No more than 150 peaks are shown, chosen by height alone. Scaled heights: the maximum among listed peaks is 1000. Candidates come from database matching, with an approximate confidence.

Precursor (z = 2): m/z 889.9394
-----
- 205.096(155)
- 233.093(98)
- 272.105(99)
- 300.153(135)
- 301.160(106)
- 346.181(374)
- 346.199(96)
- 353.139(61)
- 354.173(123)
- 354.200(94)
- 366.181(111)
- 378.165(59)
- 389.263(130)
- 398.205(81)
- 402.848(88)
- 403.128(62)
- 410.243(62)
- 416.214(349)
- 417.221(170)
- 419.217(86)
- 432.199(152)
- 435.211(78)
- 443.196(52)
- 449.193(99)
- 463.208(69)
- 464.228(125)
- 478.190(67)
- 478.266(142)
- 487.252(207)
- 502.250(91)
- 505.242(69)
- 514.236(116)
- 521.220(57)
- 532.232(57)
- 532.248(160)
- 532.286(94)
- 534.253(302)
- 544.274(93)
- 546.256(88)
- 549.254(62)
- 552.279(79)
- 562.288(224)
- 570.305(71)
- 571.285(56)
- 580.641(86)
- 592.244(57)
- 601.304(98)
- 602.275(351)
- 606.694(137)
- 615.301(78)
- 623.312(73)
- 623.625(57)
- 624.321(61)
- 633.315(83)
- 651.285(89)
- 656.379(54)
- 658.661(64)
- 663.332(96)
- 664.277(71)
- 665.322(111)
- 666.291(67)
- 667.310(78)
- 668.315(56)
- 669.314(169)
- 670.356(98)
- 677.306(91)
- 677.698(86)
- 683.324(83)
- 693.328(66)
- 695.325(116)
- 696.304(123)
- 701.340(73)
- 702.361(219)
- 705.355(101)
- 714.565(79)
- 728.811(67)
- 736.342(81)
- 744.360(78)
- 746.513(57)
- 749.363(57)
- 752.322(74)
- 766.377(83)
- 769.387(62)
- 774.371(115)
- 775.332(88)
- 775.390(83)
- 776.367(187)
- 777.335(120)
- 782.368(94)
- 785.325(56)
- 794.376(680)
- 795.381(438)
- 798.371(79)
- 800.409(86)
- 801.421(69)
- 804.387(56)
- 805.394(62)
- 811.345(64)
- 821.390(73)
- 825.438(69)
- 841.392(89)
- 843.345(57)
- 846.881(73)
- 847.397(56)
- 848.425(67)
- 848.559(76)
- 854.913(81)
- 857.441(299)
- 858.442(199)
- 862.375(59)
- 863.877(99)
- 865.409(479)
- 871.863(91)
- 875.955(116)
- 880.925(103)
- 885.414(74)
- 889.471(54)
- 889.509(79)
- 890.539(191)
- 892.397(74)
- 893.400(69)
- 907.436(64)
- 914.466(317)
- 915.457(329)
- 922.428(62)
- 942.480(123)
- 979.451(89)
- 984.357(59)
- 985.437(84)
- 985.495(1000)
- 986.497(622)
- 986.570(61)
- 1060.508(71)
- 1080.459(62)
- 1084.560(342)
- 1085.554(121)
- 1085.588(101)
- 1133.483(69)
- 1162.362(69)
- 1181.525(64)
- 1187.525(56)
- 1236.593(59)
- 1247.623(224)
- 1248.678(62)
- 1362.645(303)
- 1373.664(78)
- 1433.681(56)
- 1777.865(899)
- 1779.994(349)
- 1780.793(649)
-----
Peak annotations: 416.214 = y_4, 487.252 = y_5 +A, 602.275 = y_6 +D, 701.340 = y_7 +V, 800.409 = y_8 +V, 857.441 = y_9 +G, 914.466 = y_10 +G, 985.495 = y_11 +A, 1084.560 = y_12 +V, 1247.623 = y_13 +Y, 1362.645 = y_14 +D, 1433.681 = y_15 +A, 233.093 = b_2 +TM, 346.181 = b_3 +L, 532.248 = b_5 +AD, 794.376 = b_7 +YV, 865.409 = b_8 +A, 922.428 = b_9 +G, 979.451 = b_10 +G, 398.205 = y_4-H2O, 683.324 = y_7-H2O, 615.301 = y_13-H2O++, 514.236 = b_5-H2O, 677.306 = b_6-H2O, 776.367 = b_7-H2O, 847.397 = b_8-H2O, 1060.508 = b_11-H2O, 205.096 = a_2, 766.377 = a_7, 880.925 = precursor-H2O++, 300.153 = internal-LAD, 378.165 = internal-DYV, 417.221 = y_4 isotope, 795.381 = b_7 isotope, 858.442 = y_9 isotope, 986.497 = y_11 isotope, 1085.554 = y_12 isotope
Likeliest peptide: TMLADYVAGGVVDAPDGK (0.99)
Mods: none
Cleavages seen: 13 of 17
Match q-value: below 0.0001
From protein: Alpha/beta hydrolase superfamily protein (CCNA_00360, A0A0H3C6M5)
Peptide ends: one end was not made by the enzyme

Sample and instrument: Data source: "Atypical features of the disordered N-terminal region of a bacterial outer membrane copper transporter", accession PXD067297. The sample was prepared from Caulobacter vibrioides NA1000. Sample conditions: strain: NA1000; medium: PYE. Cleavage enzyme: trypsin. The measurements were made on timsTOF Pro.